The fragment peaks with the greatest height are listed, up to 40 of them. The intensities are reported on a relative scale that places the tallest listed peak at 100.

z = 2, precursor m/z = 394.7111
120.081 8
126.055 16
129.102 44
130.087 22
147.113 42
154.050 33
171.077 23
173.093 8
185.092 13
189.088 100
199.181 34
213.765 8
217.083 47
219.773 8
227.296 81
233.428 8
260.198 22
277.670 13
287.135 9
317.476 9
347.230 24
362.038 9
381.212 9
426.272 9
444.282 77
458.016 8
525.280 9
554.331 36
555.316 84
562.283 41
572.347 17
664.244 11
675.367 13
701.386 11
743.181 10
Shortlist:
1) SEQPSLK | confident, 99%
Chemical formula: C33H57N9O13
Explained intensity: 61%
Bond coverage: 6 of 6
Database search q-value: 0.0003
Order taken from the database: none
Assignments: {"a2": 189.09, "y5-NH3": 555.32, "y4": 444.28, "b2": 217.08, "y1-H2O": 129.10, "y1": 147.11, "y5-H2O": 554.33, "y3": 347.23, "y2": 260.20, "y1-NH3": 130.09, "y5": 572.35, "y5-H2O²⁺": 277.67, "int PS": 185.09, "y6": 701.39, "y4-H2O": 426.27}

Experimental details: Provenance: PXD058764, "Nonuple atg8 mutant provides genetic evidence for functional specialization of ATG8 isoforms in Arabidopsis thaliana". Organism(s): Arabidopsis thaliana. Sample details: strain: Col-0; material: seedlings, 7-day-old; extract: streptavidin pull-down of biotinylated proteins, on-bead trypsin digest. Digestion of the proteins employed trypsin. The mass spectrometer used was Orbitrap Exploris 480, with HCD as the fragmentation method.